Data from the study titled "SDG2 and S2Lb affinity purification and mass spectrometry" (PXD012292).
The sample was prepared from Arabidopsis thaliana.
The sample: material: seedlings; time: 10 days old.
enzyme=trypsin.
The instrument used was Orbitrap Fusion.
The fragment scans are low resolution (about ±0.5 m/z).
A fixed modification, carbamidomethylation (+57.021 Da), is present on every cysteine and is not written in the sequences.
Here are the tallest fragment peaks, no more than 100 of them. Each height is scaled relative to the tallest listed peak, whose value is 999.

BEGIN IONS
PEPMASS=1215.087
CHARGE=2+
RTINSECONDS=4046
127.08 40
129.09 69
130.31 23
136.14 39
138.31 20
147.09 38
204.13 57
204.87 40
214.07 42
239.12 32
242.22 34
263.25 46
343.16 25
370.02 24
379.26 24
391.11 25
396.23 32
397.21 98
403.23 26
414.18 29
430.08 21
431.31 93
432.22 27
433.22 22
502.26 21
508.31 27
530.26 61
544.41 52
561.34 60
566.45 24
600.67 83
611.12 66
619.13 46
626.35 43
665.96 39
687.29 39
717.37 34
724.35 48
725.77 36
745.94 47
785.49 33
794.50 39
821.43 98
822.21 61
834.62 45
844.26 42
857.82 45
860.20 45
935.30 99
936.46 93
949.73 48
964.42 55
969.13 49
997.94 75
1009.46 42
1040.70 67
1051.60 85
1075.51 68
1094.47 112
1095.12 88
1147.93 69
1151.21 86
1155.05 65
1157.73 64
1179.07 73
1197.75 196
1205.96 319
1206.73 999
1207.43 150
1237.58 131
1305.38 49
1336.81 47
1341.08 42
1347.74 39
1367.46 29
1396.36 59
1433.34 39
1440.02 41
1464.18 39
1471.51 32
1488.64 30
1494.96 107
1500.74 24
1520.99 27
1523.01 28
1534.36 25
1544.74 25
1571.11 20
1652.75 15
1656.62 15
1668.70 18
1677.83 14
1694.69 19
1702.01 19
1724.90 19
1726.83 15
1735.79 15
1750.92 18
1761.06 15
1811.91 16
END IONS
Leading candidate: QLTAFGSDDGTVWDDGAYVGVKK
Match probability: 99%
Calculated monoisotopic mass: 2428.1547 Da; Share of listed intensity explained: 31%; Bond coverage: 13 of 22; Protein match: PYK10-binding protein 1 (PBP1, O04314); Protein positions: 154-176; Species: Arabidopsis thaliana; Order taken from the database: G6-D9, G10-V12, G16-Y18, G20-K22
Assigned peaks: 147.09 [y1] | 431.31 [y4] | 530.26 [y5] | 821.43 [y8] | 936.46 [y9] | 1051.60 [y10] | 1237.58 [y11] | 1094.47 [y21++] | 1151.21 [y22++] | 242.22 [b2] | 343.16 [b3] | 414.18 [b4] | 561.34 [b5] | 935.30 [b9] | 129.09 [y1-H2O] | 396.23 [b4-H2O] | 397.21 [b4-NH3] | 687.29 [b7-H2O] | 1075.51 [b11-H2O] | 214.07 [a2] | 964.42 [a10] | 1205.96 [p-H2O++] | 136.14 [Y immonium] | 432.22 [y4 isotope]